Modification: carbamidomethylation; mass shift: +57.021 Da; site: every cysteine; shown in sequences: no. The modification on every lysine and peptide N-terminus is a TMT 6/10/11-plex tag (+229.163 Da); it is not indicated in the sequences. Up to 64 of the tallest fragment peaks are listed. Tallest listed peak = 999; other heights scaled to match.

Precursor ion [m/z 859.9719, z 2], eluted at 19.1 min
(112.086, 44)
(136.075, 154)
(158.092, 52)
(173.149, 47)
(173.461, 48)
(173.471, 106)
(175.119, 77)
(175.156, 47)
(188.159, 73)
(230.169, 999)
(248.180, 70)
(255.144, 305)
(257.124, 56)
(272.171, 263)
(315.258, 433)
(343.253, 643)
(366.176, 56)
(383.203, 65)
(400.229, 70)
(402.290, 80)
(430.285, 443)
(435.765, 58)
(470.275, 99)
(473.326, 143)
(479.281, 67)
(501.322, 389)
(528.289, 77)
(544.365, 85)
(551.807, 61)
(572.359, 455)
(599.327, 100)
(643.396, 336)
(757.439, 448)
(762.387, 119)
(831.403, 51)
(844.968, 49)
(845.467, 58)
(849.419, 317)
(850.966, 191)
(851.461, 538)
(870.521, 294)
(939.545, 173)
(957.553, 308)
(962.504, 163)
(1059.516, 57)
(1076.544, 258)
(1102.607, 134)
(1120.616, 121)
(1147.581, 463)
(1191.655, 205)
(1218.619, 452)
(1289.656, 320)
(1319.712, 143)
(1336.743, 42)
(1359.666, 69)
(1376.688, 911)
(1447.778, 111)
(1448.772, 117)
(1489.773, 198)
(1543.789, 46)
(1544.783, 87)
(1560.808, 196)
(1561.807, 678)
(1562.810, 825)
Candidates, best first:
  LSAAANLSYAQQPR (very strong)
Mods: only the fixed ones
Chemical formula: C72[13C]4H124N21[15N]O23
Calculated monoisotopic mass: 1717.9314 Da
Precursor error: -1.3 ppm
Share of listed intensity explained: 79%
Bonds covered: 13 of 13
Species: Chaetomium thermophilum
Precursor neutral mass: 1717.929 Da
Order not shown by the fragments: none
Explained peaks:
(112.086, 44) = immonium R-NH3
(136.075, 154) = immonium Y
(158.092, 52) = y1-NH3
(173.149, 47) = ?
(173.461, 48) = ?
(173.471, 106) = ?
(175.119, 77) = y1
(175.156, 47) = ?
(188.159, 73) = ?
(230.169, 999) = whole tag
(248.180, 70) = ?
(255.144, 305) = y2-NH3
(257.124, 56) = internal QQ
(272.171, 263) = y2
(315.258, 433) = a1
(343.253, 643) = b1
(366.176, 56) = ?
(383.203, 65) = y3-NH3
(400.229, 70) = y3
(402.290, 80) = a2
(430.285, 443) = b2
(435.765, 58) = ?
(470.275, 99) = ?
(473.326, 143) = a3
(479.281, 67) = ?
(501.322, 389) = b3
(528.289, 77) = y4
(544.365, 85) = a4
(551.807, 61) = ?
(572.359, 455) = b4
(599.327, 100) = y5
(643.396, 336) = b5
(757.439, 448) = b6
(762.387, 119) = y6
(831.403, 51) = y7-H2O
(844.968, 49) = ?
(845.467, 58) = ?
(849.419, 317) = y7
(850.966, 191) = parent-H2O++
(851.461, 538) = parent-NH3++
(870.521, 294) = b7
(939.545, 173) = b8-H2O
(957.553, 308) = b8
(962.504, 163) = y8
(1059.516, 57) = y9-NH3
(1076.544, 258) = y9
(1102.607, 134) = b9-H2O
(1120.616, 121) = b9
(1147.581, 463) = y10
(1191.655, 205) = b10
(1218.619, 452) = y11
(1289.656, 320) = y12
(1319.712, 143) = b11
(1336.743, 42) = ?
(1359.666, 69) = y13-NH3
(1376.688, 911) = y13
(1447.778, 111) = b12
(1448.772, 117) = b12 M+1
(1489.773, 198) = ?
(1543.789, 46) = ?
(1544.783, 87) = ?
(1560.808, 196) = ?
(1561.807, 678) = ?
(1562.810, 825) = ?

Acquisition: Origin (species): Thermochaetoides thermophila. Conditions of this sample: strain: CGMCC 3.17990; material: mycelium; medium: CCM medium; time: 3 days growth; temperature: 30, 50 and 55 °C mixed in one TMT set; fraction: 10. Protease: trypsin. Recorded with HCD fragmentation (instrument: Q Exactive Plus).